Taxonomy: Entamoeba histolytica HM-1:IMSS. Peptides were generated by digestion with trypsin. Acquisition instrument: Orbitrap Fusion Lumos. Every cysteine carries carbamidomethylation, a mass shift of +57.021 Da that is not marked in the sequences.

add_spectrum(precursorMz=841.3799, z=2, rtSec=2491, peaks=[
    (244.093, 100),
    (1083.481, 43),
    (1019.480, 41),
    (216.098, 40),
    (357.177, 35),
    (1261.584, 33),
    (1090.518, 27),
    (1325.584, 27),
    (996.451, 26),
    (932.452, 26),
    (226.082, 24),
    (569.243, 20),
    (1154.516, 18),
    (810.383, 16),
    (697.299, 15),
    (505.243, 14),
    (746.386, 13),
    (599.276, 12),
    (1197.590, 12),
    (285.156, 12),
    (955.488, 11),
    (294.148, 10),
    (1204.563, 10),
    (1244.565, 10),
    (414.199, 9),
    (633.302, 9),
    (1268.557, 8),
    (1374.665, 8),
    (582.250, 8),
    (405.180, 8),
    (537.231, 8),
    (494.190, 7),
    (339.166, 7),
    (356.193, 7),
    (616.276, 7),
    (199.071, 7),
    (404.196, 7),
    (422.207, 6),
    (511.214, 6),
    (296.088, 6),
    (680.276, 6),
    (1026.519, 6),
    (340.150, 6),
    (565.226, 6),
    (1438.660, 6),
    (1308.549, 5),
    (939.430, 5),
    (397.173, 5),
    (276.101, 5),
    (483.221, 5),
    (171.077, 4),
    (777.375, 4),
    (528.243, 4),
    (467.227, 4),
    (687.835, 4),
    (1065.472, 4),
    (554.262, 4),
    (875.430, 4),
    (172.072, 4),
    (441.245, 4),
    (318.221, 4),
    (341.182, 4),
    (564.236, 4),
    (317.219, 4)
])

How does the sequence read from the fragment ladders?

The precursor has m/z 841.3799 and charge 2+, which gives a neutral mass of 1680.745 Da.

y series | from C-terminus | start H2O + H+ (19.018):
y2 294.148: +275.130 = a gap that may be F + Q, or K + M(+15.99) (this step gives no order)
y3 422.207: +128.059 = Q
y4 569.243: +147.036 = M(+15.99)
y5 697.299: +128.056 = Q
y6 810.383: +113.084 = L/I
y7 939.430: +129.047 = E
y8 996.451: +57.021 = G
y9 1083.481: +87.030 = S
y10 1154.516: +71.035 = A
y11 1268.557: +114.041 = N
y12 1325.584: +57.027 = G
y13 1438.660: +113.076 = L/I
From the end of the y ladder to the whole peptide (MH+): 243.09 = a gap that may be D + Q, or E + N, or G + W (this step gives no order)

The b series goes from the N-terminus, and its starting value is a proton (1.007):
b2 244.093: +243.086 = a gap that may be D + Q, or E + N, or G + W (this step gives no order)
b3 357.177: +113.084 = L/I
b4 414.199: +57.022 = G
b5 528.243: +114.044 = N
b6 599.276: +71.033 = A

So far the sequence reads [243.086]LGNASGELQM[Oxidation]Q[275.130], with masses in place of the unread parts. Any L could be I.

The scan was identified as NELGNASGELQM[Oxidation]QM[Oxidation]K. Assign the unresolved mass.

243.086 Da is NE, whose residues add up to 243.086.
275.130 Da is M[Oxidation]K, whose residues add up to 275.130.
Its calculated mass is 1680.745 Da, and the precursor gives 1680.745.

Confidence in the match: confident, 99%
Peak assignments: 172.072 = internal-GN | 216.098 = a2 | 226.082 = b2-H2O | 244.093 = b2 | 276.101 = internal-QM[Oxidation] | 285.156 = internal-LGN | 294.148 = y2 | 339.166 = b3-H2O | 340.150 = b3-NH3 | 356.193 = internal-LGNA | 357.177 = b3 | 397.173 = b4-NH3 | 404.196 = y3-H2O | 405.180 = y3-NH3 | 414.199 = b4 | 422.207 = y3 | 505.243 = y4-CH4SO | 511.214 = b5-NH3 | 528.243 = b5 | 569.243 = y4 | 582.250 = b6-NH3 | 599.276 = b6 | 633.302 = y5-CH4SO | 680.276 = y5-NH3 | 697.299 = y5 | 746.386 = y6-CH4SO | 810.383 = y6 | 875.430 = y7-CH4SO | 932.452 = y8-CH4SO | 939.430 = y7 | 996.451 = y8 | 1019.480 = y9-CH4SO | 1065.472 = y9-H2O | 1083.481 = y9 | 1090.518 = y10-CH4SO | 1154.516 = y10 | 1204.563 = y11-CH4SO | 1261.584 = y12-CH4SO | 1268.557 = y11 | 1308.549 = y12-NH3 | 1325.584 = y12 | 1374.665 = y13-CH4SO | 1438.660 = y13